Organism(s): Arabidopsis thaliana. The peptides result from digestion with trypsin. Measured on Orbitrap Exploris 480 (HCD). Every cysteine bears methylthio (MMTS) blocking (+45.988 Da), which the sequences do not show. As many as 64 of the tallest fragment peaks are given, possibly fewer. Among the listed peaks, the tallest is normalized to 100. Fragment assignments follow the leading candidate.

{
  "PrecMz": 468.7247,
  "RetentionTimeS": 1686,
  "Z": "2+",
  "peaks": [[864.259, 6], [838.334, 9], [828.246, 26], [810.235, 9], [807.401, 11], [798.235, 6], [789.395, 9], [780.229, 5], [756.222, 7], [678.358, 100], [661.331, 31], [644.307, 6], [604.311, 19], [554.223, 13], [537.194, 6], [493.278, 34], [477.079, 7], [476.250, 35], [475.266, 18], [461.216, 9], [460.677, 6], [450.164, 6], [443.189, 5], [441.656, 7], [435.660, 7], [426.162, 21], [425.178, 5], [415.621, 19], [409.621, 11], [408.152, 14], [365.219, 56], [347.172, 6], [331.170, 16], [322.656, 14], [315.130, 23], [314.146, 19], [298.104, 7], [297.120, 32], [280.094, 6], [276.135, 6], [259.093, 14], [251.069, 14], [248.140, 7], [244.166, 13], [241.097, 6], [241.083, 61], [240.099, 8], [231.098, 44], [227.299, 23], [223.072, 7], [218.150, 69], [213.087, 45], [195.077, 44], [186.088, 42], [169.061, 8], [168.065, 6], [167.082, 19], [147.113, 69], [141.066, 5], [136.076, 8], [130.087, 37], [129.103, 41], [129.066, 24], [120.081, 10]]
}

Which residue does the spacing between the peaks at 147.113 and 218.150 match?
The gap comes to 71.037. The residue that fits is alanine (A), residue mass 71.037.

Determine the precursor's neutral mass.
Result 935.435 Da; calc: (m/z − 1.00728) × 2.

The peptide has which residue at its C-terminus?
Lysine, i.e. K.

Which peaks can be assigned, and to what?
immonium F at 120.081, y1-H2O at 129.103, y1-NH3 at 130.087, y1 at 147.113, int GQ at 186.088, y2 at 218.150, a2 at 231.098, b2-H2O at 241.083, int QF-CO at 248.140, b2 at 259.093, int QF at 276.135, int EGQ-H2O at 297.120, b3-H2O at 298.104, int GQQ at 314.146, int EGQ at 315.130, y6-NH3 2+ at 331.170, int QFA at 347.172, y3 at 365.219, b4-H2O at 426.162, int EGQQ at 443.189, int GQQF at 461.216, y4-H2O at 475.266, y4-NH3 at 476.250, y4 at 493.278, b5-H2O at 554.223, y5-NH3 at 604.311, y6-NH3 at 661.331, y6 at 678.358, y7-H2O at 789.395, y7 at 807.401

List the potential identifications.
EEGQQFAK - high, 99%